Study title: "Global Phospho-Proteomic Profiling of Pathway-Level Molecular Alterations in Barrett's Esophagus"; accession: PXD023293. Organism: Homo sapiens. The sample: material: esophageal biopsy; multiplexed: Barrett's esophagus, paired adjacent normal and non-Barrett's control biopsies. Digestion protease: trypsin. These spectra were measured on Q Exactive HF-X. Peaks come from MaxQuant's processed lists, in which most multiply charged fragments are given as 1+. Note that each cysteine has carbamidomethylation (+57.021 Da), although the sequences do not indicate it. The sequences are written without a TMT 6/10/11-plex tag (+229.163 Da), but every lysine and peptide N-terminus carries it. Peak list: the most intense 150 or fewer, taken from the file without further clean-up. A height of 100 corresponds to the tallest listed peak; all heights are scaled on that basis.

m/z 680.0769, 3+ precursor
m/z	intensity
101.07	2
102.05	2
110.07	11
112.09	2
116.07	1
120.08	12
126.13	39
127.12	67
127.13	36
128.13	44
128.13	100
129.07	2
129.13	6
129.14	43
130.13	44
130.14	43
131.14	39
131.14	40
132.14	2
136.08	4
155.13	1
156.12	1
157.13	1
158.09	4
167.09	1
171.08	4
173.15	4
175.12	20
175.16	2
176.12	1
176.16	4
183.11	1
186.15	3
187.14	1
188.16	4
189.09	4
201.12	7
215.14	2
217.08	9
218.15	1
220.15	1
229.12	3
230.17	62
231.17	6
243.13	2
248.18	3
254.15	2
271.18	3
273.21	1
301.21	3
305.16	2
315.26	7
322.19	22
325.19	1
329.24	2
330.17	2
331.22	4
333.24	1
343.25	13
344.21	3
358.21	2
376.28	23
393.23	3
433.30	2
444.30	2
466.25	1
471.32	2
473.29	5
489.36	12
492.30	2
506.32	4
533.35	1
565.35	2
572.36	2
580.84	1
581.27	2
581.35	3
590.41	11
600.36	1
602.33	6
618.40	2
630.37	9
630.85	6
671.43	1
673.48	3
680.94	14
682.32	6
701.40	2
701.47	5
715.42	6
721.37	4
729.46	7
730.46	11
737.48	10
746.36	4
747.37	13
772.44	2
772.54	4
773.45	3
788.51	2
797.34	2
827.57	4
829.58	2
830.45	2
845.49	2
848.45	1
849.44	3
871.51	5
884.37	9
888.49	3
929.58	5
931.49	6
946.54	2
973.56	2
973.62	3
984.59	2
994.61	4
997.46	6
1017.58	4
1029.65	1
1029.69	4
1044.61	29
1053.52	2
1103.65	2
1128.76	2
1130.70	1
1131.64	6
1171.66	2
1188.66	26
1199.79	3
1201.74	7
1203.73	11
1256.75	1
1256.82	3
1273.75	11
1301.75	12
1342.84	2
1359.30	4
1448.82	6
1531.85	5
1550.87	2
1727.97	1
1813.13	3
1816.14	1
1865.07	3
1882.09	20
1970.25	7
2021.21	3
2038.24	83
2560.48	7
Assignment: NKVEDSGIFTIK 0.99
Monoisotopic mass: 2037.2079 Da
Share of listed intensity explained: 59%
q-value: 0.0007
Source protein: Alpha-mannosidase 2 (MAN2A1, Q16706)
Protein positions: 738-749
Order taken from the database: V3-E4
Ions assigned:
- 376.28: y1+
- 489.36: y2+
- 590.41: y3+
- 737.48: y4+
- 994.61: y7+
- 344.21: b1+
- 701.47: b2+
- 929.58: b4+
- 1044.61: b5+
- 1131.64: b6+
- 1188.66: b7+
- 1301.75: b8+
- 1448.82: b9+
- 1531.85: b10-H2O+
- 673.48: a2+
- 772.54: a3+
- 1103.65: a6+
- 1273.75: a8+
- 701.40: internal KVED
- 102.05: E immonium
- 120.08: F immonium
- 230.17: intact tag
- 126.13: tag reporter
- 127.12: tag reporter
- 127.13: tag reporter
- 128.13: tag reporter
- 128.13: tag reporter
- 129.13: tag reporter
- 129.14: tag reporter
- 130.13: tag reporter
- 130.14: tag reporter
- 131.14: tag reporter
- 131.14: tag reporter
- 132.14: tag reporter iso1
- 231.17: intact tag iso1